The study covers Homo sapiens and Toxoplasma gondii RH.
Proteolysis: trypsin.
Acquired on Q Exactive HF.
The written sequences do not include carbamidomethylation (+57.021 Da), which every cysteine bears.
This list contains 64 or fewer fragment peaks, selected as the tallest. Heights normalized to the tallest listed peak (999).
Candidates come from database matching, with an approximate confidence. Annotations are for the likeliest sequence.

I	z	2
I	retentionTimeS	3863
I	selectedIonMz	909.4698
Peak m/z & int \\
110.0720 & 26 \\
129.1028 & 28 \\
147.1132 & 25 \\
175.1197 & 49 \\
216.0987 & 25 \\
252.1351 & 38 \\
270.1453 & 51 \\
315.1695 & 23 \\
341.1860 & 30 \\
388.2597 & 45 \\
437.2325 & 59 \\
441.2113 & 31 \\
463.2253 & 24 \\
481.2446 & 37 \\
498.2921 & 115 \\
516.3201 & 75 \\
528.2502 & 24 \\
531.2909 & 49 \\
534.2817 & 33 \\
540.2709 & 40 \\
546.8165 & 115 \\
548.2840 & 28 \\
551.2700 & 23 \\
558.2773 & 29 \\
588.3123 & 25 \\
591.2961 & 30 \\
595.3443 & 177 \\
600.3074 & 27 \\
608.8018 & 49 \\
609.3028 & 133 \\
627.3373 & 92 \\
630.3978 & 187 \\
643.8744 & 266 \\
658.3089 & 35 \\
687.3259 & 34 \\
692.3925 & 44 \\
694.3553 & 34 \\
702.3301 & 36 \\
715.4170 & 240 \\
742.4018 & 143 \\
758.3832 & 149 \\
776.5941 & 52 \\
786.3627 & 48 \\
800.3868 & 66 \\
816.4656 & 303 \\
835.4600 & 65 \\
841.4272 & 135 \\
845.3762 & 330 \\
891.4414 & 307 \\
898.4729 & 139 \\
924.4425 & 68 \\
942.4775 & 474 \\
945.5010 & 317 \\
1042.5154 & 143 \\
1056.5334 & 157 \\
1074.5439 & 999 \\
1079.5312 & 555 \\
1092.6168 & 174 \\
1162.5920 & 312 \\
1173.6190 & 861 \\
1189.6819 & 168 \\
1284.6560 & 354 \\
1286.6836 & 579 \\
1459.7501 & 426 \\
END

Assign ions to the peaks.
129.1028 (y1-H2O+), 147.1132 (y1+), 270.1453 (b3-H2O+), 341.1860 (b4-H2O+), 388.2597 (y3+), 516.3201 (y4+), 715.4170 (y6+), 816.4656 (y7+), 945.5010 (y8+), 1056.5334 (y9-H2O+), 1074.5439 (y9+), 1173.6190 (y10+), 1284.6560 (y11-NH3+), 1459.7501 (y13+)

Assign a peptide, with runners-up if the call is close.
1. VSTAGTQVEETAQQLQK (prob. 99%)

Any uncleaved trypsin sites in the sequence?
None present.